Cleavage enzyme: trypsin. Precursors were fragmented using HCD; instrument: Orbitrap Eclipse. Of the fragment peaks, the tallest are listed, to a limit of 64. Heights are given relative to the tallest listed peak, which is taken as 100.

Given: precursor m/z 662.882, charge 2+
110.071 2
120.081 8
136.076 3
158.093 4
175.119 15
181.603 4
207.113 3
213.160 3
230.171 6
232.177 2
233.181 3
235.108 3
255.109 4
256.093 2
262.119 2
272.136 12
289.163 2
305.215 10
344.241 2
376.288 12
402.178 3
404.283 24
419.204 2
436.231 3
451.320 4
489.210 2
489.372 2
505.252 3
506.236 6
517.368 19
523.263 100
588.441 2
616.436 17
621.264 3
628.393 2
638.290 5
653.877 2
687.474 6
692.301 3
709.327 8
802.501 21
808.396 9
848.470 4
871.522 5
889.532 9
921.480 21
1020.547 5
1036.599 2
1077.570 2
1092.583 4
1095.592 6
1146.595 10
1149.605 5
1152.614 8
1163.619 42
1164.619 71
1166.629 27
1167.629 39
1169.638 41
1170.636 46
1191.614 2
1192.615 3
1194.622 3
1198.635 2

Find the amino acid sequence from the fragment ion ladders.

The precursor appears at m/z 662.882 with charge 2+; its neutral mass is 1323.749 Da.

y ladder as read from the C-terminus, with water plus a proton (19.018) as the base:
y1 175.119: +156.101 = R
y2 289.163: +114.044 = N
y3 436.231: +147.068 = F
y4 523.263: +87.032 = S
y5 638.290: +115.027 = D
y6 709.327: +71.037 = A
y7 808.396: +99.069 = V
y8 921.480: +113.084 = L/I
Remaining mass between the last y ion and MH+: 403.28 = V with the terminal +304.21

b fragments, read from the N-terminus, starting with one proton (1.007):
b1 404.283: +403.276 = V with the terminal +304.21
b2 517.368: +113.085 = L/I
b3 616.436: +99.068 = V
b4 687.474: +71.038 = A
b5 802.501: +115.027 = D
b6 889.532: +87.031 = S
b7 1036.599: +147.067 = F
How far from the last b ion to MH+ minus water? 270.15 = a gap (could be N + R, in either order)

So the match is [TMTpro]-VLVADSFNR, and its mass works out to 1323.747 Da. These steps cannot tell L from I.

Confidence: 99%
Fragment matches: y1 +R (175.119) | y2 +N (289.163) | y3 +F (436.231) | y4 +S (523.263) | y5 +D (638.290) | y6 +A (709.327) | y7 +V (808.396) | y8 +L (921.480) | b1 +[TMTpro]-V (404.283) | b2 +L (517.368) | b3 +V (616.436) | b4 +A (687.474) | b5 +D (802.501) | b6 +S (889.532) | b7 +F (1036.599) | y1-NH3 (158.093) | y2-NH3 (272.136) | y3-NH3 (419.204) | y4-H2O (505.252) | y4-NH3 (506.236) | y5-NH3 (621.264) | y6-NH3 (692.301) | b6-H2O (871.522) | a1 (376.288) | a2 (489.372) | a3 (588.441) | p-H2O²⁺ (653.877) | int. SF-CO (207.113) | int. LV (213.160) | int. SF (235.108) | int. FN (262.119) | imm F (120.081) | whole tag (305.215)